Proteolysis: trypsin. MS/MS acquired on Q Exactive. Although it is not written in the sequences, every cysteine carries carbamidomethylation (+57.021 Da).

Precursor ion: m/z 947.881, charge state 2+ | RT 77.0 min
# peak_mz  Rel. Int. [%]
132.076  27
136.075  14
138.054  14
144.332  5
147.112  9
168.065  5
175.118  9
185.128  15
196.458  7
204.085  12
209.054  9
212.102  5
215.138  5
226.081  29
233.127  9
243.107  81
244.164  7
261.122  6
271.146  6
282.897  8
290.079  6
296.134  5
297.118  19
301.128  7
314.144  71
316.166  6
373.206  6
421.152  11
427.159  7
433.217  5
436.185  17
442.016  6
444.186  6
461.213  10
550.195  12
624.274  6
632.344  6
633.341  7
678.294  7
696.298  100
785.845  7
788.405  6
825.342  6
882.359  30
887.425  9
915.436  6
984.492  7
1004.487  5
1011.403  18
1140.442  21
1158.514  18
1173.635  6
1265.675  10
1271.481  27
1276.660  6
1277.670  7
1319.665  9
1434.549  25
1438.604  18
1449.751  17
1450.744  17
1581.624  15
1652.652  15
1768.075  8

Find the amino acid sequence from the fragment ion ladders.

The precursor is at m/z 947.881, its charge is 2+, and its neutral mass is 1893.747 Da.

y series, read from the C-terminus, starting from water plus a proton (19.018):
y1 147.112: +128.094 = K
y3 436.185: +289.073 = a gap, perhaps C(+57.02) + E
y5 696.298: +260.113 = a gap, perhaps L/I + M(+15.99), or P + Y
y6 825.342: +129.044 = E
y7 882.359: +57.017 = G
y8 1011.403: +129.044 = E
y9 1140.442: +129.039 = E
y10 1271.481: +131.039 = M
y11 1434.549: +163.068 = Y
y12 1581.624: +147.075 = F
y13 1652.652: +71.028 = A
Remaining mass between the last y ion and MH+: 242.10 = a gap, perhaps N + Q

The b series goes from the N-terminus, and its starting value is a proton (1.007):
b2 243.107: +242.100 = a gap, perhaps N + Q
b3 314.144: +71.037 = A
b4 461.213: +147.069 = F
b5 624.274: +163.061 = Y

Together the steps give {242.100}AFYMEEGE{260.113}{289.073}K, with each open stretch written as its mass.

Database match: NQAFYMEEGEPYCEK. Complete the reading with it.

NQ accounts for the 242.100 gap (calc. 242.102).
PY accounts for the 260.113 gap (calc. 260.116).
C(+57.02)E accounts for the 289.073 gap (calc. 289.073).
Peptide mass: 1893.755 Da (calculated).

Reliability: 99%
Matched peaks: 147.112 [y(1)] | 436.185 [y(3)] | 696.298 [y(5)] | 825.342 [y(6)] | 882.359 [y(7)] | 1011.403 [y(8)] | 1140.442 [y(9)] | 1271.481 [y(10)] | 1434.549 [y(11)] | 1581.624 [y(12)] | 1652.652 [y(13)] | 243.107 [b(2)] | 314.144 [b(3)] | 461.213 [b(4)] | 624.274 [b(5)] | 678.294 [y(5)-H2O] | 226.081 [b(2)-NH3] | 296.134 [b(3)-H2O] | 297.118 [b(3)-NH3] | 444.186 [b(4)-NH3] | 433.217 [a(4)] | 233.127 [internal PY-CO] | 261.122 [internal PY] | 290.079 [internal CE] | 421.152 [internal PYC] | 550.195 [internal EPYC] | 136.075 [Y immonium]